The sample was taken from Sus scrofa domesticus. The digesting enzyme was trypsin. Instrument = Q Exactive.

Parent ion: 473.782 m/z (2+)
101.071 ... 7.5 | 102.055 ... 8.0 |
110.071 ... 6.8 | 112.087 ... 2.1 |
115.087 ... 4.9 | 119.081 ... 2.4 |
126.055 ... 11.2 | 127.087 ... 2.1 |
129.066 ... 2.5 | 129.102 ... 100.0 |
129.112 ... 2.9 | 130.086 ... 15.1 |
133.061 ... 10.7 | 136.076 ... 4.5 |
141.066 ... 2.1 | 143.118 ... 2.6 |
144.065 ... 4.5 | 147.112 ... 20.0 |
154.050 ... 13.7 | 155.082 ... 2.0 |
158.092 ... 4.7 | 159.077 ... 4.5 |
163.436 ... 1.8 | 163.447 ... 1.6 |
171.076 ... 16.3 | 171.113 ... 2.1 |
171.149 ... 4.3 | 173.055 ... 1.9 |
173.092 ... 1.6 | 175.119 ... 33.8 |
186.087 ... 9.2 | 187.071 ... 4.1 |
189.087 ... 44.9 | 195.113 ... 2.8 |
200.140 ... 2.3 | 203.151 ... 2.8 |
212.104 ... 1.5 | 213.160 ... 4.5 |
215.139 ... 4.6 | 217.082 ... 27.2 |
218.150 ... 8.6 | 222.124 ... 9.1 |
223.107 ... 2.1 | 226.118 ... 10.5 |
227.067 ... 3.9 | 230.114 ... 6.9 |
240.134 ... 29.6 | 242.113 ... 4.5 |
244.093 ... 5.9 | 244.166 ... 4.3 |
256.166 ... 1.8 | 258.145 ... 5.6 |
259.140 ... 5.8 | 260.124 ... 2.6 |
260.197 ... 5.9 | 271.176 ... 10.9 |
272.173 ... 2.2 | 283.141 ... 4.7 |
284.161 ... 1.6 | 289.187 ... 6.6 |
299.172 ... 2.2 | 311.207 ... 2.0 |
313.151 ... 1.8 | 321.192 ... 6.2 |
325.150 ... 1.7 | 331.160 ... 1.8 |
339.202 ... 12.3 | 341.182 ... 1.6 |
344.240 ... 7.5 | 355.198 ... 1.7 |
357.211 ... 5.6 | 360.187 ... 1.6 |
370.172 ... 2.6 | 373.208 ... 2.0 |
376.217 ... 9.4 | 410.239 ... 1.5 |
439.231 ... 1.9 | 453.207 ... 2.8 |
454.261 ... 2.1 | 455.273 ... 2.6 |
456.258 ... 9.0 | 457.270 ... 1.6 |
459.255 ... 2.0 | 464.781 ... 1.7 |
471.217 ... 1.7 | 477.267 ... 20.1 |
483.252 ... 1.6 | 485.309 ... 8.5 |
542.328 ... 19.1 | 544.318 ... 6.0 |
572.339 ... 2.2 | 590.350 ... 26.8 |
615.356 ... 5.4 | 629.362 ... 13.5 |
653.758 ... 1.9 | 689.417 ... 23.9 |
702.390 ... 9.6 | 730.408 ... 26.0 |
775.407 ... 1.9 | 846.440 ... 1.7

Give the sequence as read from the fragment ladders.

Precursor neutral mass is 945.549 Da (m/z 473.782, charge state 2+).

Take water plus a proton (19.018) as the start and read the y series from the C-terminus:
y1 147.112: +128.094 = K
y2 218.150: +71.038 = A
y3 289.187: +71.037 = A
y4 376.217: +87.030 = S
y5 477.267: +101.050 = T
y6 590.350: +113.083 = L/I
y7 689.417: +99.067 = V
The last y ion falls 257.14 short of MH+, which corresponds to a gap, perhaps E + K, or R + T

Reading from the N-terminal end, the b series starts at a proton (1.007):
b2 258.145: +257.138 = a gap, perhaps E + K, or R + T
b3 357.211: +99.066 = V

These steps get as far as <gap 257.138>VLTSAAK, leaving the gaps open. Read L as L or I.

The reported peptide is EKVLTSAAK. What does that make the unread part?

257.138: EK, 257.138 by calculation
The peptide's calculated mass is 945.549 Da.

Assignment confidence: secure, 99%
Fragment ions: 147.112 (y1), 218.150 (y2), 289.187 (y3), 376.217 (y4), 477.267 (y5), 590.350 (y6), 689.417 (y7), 258.145 (b2), 357.211 (b3), 129.102 (y1-18), 130.086 (y1-17), 200.140 (y2-18), 271.176 (y3-18), 459.255 (y5-18), 572.339 (y6-18), 240.134 (b2-18), 339.202 (b3-18), 102.055 (a1), 464.781 (prec-18^2), 212.104 (internal SAA-18), 230.114 (internal SAA), 242.113 (internal TSA-18), 260.124 (internal TSA), 331.160 (internal TSAA), 373.208 (internal LTSA)